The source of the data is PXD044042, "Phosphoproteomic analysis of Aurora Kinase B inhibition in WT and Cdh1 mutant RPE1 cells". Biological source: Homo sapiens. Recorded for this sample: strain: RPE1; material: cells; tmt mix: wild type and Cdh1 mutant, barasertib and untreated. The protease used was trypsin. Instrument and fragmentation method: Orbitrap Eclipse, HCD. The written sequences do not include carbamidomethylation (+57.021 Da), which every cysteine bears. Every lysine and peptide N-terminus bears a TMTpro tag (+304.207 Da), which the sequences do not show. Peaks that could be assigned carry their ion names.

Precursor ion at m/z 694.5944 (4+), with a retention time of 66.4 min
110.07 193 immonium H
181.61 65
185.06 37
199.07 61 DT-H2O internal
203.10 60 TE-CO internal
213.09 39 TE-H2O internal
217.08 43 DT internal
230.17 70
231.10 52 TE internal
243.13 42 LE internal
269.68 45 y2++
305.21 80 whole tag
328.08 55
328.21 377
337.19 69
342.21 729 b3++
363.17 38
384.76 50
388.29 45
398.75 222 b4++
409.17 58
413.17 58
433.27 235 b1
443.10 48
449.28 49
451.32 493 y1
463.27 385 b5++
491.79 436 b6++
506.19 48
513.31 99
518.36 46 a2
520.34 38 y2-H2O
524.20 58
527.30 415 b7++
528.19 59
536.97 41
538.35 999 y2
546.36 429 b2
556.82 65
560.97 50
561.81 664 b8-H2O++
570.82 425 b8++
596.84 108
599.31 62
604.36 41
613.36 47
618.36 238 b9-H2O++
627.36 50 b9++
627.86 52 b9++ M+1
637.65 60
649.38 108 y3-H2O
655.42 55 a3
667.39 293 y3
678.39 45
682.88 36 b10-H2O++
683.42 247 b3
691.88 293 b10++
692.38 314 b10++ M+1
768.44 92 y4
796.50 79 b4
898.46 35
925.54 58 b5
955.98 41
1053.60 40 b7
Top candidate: QLHLEGASLELS(ph)DDDTESK
Match probability: 0.65
Not ruled out: QLHLEGAS(ph)LELSDDDTESK (0.30)
Source protein: Myosin-10 (MYH10, P35580)